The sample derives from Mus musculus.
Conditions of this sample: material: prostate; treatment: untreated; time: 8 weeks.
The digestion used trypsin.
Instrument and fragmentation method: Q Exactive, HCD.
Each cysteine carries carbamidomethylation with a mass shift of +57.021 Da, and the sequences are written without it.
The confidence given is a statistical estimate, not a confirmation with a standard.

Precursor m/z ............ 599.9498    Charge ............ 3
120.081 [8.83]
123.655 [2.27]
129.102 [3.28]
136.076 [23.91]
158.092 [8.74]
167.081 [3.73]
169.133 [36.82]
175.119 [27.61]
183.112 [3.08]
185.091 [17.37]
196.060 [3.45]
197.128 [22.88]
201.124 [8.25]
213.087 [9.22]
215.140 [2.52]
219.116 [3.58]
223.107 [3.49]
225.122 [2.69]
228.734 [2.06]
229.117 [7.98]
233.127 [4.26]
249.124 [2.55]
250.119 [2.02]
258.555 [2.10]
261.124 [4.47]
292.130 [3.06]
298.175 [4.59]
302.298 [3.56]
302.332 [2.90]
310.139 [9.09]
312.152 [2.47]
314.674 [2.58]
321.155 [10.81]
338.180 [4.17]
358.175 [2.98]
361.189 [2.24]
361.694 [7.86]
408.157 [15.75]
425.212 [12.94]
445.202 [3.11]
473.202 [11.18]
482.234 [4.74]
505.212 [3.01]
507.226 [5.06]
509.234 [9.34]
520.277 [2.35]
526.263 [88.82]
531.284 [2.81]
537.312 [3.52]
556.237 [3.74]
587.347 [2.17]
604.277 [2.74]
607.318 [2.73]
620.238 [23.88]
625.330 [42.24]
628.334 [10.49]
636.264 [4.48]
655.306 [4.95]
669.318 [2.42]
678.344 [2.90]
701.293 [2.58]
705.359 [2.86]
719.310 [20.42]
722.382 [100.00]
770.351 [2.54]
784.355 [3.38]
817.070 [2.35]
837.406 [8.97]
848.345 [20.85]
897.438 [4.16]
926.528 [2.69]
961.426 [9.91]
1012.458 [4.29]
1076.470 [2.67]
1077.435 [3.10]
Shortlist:
1. DPPYM(ox)VELDPVTSYR | high, 99%
PTMs: oxidation on M5
Monoisotopic mass: 1796.8291 Da
Precursor mass error: -0.9 ppm
Share of listed intensity explained: 85%
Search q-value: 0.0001
Order not fixed by the main ion series: D1-P2
Annotation: 722.382 (y6); 526.263 (y4); 625.330 (y5); 169.133 (int(PV-CO)); 175.119 (y1); 136.076 (imm. Y); 620.238 (b5); 197.128 (int(PV)); 848.345 (b7); 719.310 (b6); 185.091 (a2); 408.157 (int(PYM(ox))); 425.212 (y3); 473.202 (b4); 321.155 (y2-NH3); 961.426 (b8); 509.234 (y4-NH3); 213.087 (b2); 310.139 (b3); 837.406 (y7); 158.092 (y1-NH3); 201.124 (int(VT)); 229.117 (int(VE)); 361.694 (y6^2); 507.226 (int(PYM(ox)V)); 655.306 (b6-CH4SO); 298.175 (int(PVT)); 261.124 (int(PY)); 1012.458 (b9-CH4SO); 233.127 (int(PY-CO)); 338.180 (y2); 897.438 (b8-CH4SO); 556.237 (b5-CH4SO); 784.355 (b7-CH4SO); 183.112 (int(VT-H2O)); 292.130 (b3-H2O); 505.212 (int(PPYM(ox))); 358.175 (int(PPY)); 705.359 (y6-NH3); 604.277 (int(PPYM(ox)V)); 607.318 (y5-H2O); 1076.470 (b9); 701.293 (b6-H2O)